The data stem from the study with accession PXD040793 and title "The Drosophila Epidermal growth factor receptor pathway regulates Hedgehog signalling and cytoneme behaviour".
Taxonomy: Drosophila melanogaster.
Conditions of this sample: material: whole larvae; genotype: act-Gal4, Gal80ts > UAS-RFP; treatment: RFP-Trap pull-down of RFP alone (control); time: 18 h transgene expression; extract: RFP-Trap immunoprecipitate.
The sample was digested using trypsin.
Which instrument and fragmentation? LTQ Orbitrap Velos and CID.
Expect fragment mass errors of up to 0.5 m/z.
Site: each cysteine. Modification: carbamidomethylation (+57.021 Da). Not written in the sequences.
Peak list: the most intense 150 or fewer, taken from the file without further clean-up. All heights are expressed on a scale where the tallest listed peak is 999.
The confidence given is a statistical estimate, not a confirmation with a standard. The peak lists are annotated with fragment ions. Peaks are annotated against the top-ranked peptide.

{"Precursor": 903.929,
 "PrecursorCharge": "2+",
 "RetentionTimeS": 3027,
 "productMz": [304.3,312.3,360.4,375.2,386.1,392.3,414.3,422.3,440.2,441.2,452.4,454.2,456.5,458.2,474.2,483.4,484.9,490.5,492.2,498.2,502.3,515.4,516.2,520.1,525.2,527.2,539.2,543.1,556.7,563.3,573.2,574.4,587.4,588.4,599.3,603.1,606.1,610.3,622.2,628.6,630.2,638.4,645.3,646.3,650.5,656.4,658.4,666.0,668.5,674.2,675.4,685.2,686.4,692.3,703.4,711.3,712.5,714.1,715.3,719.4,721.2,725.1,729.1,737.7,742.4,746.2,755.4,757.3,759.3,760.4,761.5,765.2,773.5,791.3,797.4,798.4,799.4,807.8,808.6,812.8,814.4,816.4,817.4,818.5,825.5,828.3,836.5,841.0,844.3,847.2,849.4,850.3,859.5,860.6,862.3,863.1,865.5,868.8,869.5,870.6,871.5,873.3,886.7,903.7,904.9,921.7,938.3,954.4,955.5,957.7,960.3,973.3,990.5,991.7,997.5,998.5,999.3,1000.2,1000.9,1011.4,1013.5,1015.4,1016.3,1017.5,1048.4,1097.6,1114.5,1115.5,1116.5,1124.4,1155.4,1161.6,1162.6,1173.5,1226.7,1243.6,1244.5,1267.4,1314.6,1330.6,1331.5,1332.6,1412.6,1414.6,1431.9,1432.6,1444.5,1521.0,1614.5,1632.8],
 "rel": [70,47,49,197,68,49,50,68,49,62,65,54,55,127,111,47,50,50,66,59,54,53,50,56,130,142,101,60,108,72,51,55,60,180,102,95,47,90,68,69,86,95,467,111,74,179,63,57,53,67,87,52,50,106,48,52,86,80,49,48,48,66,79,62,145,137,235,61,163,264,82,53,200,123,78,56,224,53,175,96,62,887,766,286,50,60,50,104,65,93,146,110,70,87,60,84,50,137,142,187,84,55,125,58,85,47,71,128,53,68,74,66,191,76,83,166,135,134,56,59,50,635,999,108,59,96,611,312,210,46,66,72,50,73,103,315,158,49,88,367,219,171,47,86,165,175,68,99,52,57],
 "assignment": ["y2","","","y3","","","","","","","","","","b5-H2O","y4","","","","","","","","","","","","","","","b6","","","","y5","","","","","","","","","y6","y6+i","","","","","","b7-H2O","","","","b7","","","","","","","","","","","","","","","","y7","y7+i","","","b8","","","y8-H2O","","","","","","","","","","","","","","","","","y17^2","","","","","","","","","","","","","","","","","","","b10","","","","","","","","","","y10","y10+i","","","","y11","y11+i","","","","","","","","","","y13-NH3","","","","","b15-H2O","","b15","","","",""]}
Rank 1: SSTSLSEVQAGN[Deamidated]GNVAER (85%) / SSTSLSEVQAGNGNVAER as its M+1 isotope (5%)
Calculated monoisotopic mass: 1805.8391 Da
Precursor neutral mass: 1805.843 Da
Order taken from the database: S2-S6, Q9-A10, E17-R18